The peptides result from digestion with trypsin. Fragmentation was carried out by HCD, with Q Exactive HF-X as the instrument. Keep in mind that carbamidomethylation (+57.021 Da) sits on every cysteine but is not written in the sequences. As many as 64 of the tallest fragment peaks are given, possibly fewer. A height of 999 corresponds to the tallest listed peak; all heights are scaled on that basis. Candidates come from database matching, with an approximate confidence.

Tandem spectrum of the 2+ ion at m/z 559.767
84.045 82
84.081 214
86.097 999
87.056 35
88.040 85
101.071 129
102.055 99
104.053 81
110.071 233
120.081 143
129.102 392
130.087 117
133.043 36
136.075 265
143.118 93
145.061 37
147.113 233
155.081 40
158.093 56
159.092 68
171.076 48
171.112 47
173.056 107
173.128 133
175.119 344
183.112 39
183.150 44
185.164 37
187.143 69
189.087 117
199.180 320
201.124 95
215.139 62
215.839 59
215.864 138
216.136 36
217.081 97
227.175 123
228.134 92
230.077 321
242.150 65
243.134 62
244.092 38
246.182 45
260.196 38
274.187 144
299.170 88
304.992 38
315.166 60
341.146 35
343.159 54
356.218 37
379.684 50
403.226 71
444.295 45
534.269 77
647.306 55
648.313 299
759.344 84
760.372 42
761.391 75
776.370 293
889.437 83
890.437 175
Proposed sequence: DGGLQNMEVR (99%)
Modified residues: none
Molecular formula: C44H75N15O17S
Calculated mass: 1117.5186 Da
Residues the ladder does not order: D1-G2
Fragment ions: 84.045 = Imm-E-H2O; 86.097 = Imm-L/I; 87.056 = Imm-N; 88.040 = a1; 101.071 = Imm-Q; 102.055 = Imm-E; 104.053 = Imm-M; 145.061 = a2; 158.093 = y1-NH3; 173.056 = b2; 175.119 = y1; 228.134 = internal GGL; 230.077 = b3; 274.187 = y2; 299.170 = internal GLQ; 315.166 = a4; 343.159 = b4; 379.684 = y6-H2O++; 403.226 = y3; 534.269 = y4; 648.313 = y5; 759.344 = y6-NH3; 776.370 = y6